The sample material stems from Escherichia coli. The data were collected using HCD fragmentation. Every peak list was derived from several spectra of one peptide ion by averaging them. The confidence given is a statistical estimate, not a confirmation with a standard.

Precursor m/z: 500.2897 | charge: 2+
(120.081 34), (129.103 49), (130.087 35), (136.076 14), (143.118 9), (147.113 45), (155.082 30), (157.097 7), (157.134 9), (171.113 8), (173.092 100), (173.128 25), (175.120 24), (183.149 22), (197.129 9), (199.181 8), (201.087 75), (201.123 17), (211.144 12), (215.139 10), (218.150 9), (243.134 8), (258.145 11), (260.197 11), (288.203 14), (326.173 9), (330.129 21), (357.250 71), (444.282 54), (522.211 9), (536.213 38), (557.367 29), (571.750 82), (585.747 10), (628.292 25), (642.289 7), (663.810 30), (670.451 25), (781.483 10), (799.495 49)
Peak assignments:
147.11  y1
260.20  y2
357.25  y3
444.28  y4
557.37  y5
670.45  y6
799.50  y7
201.09  b2
330.13  b3
129.10  y1-H2O
130.09  y1-NH3
781.48  y7-H2O
173.09  a2
173.13  LS-CO internal
183.15  PL-CO internal
201.12  LS internal
211.14  PL internal
215.14  EL-CO internal
243.13  EL internal
Leading candidate: AEELLSPLK (0.99)
Elemental formula: C45H78N10O15
Intensity explained: 63%
Order not shown by the fragments: A1-E2